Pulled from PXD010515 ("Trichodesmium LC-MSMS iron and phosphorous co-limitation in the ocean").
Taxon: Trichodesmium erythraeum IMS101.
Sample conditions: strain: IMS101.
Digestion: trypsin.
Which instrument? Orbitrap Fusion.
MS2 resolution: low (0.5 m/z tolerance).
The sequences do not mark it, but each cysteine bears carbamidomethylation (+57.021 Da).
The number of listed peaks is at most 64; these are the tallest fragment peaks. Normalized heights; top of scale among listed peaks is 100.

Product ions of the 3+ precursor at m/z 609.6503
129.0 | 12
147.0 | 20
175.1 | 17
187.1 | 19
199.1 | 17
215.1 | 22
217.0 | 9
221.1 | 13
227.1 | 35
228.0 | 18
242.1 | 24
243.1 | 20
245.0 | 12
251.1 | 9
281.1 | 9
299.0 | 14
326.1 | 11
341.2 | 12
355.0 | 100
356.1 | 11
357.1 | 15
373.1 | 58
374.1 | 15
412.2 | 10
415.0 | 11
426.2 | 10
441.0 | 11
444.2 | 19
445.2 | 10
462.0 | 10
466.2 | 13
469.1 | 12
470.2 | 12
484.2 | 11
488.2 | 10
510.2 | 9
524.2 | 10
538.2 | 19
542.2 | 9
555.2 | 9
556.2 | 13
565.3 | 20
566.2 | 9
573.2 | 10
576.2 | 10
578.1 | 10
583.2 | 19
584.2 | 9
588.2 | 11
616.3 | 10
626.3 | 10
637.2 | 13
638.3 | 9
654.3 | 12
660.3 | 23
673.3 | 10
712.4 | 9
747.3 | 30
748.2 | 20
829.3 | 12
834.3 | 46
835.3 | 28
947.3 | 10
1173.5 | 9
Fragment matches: 147.0 = y1+ +K; 373.1 = y3+ +PE; 187.1 = y3++; 444.2 = y4+ +A; 573.2 = y5+ +E; 660.3 = y6+ +S; 747.3 = y7+ +S; 834.3 = y8+ +S; 947.3 = y9+ +I; 1173.5 = y11+ +PE; 484.2 = b4+; 583.2 = b5+ +V; 654.3 = b6+ +A; 129.0 = y1-H2O+; 426.2 = y4-H2O+; 556.2 = y5-NH3+; 466.2 = b4-H2O+; 488.2 = b9-H2O++; 626.3 = a6+; 374.1 = y3+ isotope; 584.2 = b5+ isotope; 835.3 = y8+ isotope
Matches:
1. EIIQVAPEISSSEAPEK	99%
Mods: none | Molecular formula: C79H131N19O30 | Calculated monoisotopic mass: 1825.9309 Da | Matched intensity: 39% | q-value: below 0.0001 | Protein match: Dihydroorotase, multifunctional complex type (Tery_2177, Q113B6) | Position in protein: 32-48